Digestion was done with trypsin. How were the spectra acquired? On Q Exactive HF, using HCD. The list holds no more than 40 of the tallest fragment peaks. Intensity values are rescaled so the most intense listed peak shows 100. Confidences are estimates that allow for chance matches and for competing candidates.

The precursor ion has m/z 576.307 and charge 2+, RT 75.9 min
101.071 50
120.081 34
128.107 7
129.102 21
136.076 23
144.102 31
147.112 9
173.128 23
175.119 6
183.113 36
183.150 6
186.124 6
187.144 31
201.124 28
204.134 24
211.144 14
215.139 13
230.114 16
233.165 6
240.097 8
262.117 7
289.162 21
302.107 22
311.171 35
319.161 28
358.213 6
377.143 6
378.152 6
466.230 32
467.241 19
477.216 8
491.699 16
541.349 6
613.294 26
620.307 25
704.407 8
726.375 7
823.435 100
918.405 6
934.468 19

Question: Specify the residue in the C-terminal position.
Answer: It is lysine (K).

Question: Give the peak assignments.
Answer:
y7: 823.435
imm(Q): 101.071
b2-H2O: 183.113
b3-H2O: 311.171
imm(F): 120.081
y4: 466.230
y3: 319.161
b2: 201.124
y5: 613.294
PLFFN(deam) internal: 620.307
y2: 204.134
a2: 173.128
y1-H2O: 129.102
y8-NH3: 934.468
TQ internal: 230.114
PL internal: 211.144
y1: 147.112
y6: 726.375
PL-CO internal: 183.150
y2-H2O: 186.124
PLF internal: 358.213

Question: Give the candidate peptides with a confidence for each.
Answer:
1) VTQPLFFN(deam)GK: firm, 99%

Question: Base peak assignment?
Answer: m/z 823.435 corresponds to y7, i.e. the last 7 residues (PLFFNGK), charge 1+.